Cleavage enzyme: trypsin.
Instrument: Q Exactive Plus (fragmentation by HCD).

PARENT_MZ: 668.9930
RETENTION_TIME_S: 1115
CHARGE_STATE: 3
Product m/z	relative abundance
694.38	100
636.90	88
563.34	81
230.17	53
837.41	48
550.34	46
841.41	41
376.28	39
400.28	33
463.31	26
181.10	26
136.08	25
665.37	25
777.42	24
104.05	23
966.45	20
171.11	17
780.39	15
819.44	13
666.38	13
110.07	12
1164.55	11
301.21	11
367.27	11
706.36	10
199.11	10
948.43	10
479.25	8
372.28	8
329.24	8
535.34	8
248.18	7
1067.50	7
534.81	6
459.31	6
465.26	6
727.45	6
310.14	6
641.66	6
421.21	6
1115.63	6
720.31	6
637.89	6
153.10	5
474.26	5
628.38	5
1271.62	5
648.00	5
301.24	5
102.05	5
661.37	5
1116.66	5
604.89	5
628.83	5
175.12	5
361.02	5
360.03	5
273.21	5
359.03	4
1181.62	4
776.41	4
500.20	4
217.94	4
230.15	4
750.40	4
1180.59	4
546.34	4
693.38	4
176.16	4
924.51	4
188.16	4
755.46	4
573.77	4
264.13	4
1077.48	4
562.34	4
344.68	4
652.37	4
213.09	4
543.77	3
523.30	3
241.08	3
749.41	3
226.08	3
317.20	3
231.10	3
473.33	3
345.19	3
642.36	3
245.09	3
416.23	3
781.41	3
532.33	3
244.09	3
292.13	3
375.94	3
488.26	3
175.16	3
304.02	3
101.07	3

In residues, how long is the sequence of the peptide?
Its length is 14 residues.

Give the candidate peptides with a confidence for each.
(tmt)-AVYMM(ox)PTEGDDSSK(tmt)
Chance of being right: 99%
Alternative assignments: none in contention

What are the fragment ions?
376.28: y1 | 463.31: y2 | 550.34: y3 | 665.37: y4 | 780.39: y5 | 837.41: y6 | 966.45: y7 | 1067.50: y8 | 1164.55: y9 | 301.21: b1 | 400.28: b2 | 563.34: b3 | 694.38: b4 | 841.41: b5 | 532.33: y3-H2O | 573.77: y9-H2O^2+ | 777.42: b5-CH4SO | 273.21: a1 | 372.28: a2 | 535.34: a3 | 666.38: a4 | 171.11: int(PT-CO) | 181.10: int(PT-H2O) | 199.11: int(PT) | 213.09: int(TE-H2O) | 231.10: int(TE) | 245.09: int(M(ox)P) | 500.20: int(PTEGD) | 102.05: Imm-E | 104.05: Imm-M | 136.08: Imm-Y | 230.17: tag ion

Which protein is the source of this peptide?
Ubiquitin carboxyl-terminal hydrolase 7 (USP7, Q6U7I1), residues 241 to 254.

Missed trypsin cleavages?
No missed cleavages.

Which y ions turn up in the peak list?
y1, y2, y3, y4, y5, y6, y7, y8 and y9.